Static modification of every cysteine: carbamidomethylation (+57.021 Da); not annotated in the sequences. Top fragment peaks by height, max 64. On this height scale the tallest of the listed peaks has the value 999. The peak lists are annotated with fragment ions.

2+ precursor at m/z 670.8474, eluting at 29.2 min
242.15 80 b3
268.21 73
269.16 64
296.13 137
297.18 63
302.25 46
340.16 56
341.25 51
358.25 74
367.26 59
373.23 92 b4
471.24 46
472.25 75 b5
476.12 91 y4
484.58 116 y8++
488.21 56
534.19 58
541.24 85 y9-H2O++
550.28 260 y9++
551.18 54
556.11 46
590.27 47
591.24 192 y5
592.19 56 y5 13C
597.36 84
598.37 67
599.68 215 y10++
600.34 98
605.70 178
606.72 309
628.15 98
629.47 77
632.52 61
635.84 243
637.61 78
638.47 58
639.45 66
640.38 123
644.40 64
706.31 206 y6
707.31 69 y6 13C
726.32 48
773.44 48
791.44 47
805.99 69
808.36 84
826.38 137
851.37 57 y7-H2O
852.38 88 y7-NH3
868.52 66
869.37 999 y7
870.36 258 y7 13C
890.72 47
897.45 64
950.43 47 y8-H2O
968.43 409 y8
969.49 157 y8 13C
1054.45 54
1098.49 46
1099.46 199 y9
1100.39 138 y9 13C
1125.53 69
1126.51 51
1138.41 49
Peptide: AAVMVYDDANK(+8)K(+8)
How sure: high, 99%
Molecular formula: C45[13C]12H93N11[15N]4O19S
Calculated monoisotopic mass: 1339.6777 Da
Precursor error: +1.9 ppm
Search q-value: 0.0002
Protein's organism: Homo sapiens
Precursor neutral mass: 1339.680 Da

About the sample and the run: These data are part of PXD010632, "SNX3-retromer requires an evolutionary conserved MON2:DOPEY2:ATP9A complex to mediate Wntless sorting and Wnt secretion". Organism of origin: Homo sapiens. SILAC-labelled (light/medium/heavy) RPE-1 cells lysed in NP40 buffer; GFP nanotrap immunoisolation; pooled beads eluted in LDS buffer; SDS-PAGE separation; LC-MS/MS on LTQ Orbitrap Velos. Sample conditions: strain: RPE-1; material: cell lysate; extract: GFP nanotrap immunoprecipitation; silac channels: GFP (light), GFP-SNX3 (medium), GFP-SNX12 (heavy). The enzyme used for digestion was trypsin. Instrument and fragmentation method: LTQ Orbitrap Velos, CID. Fragment m/z values are accurate only to about 0.5.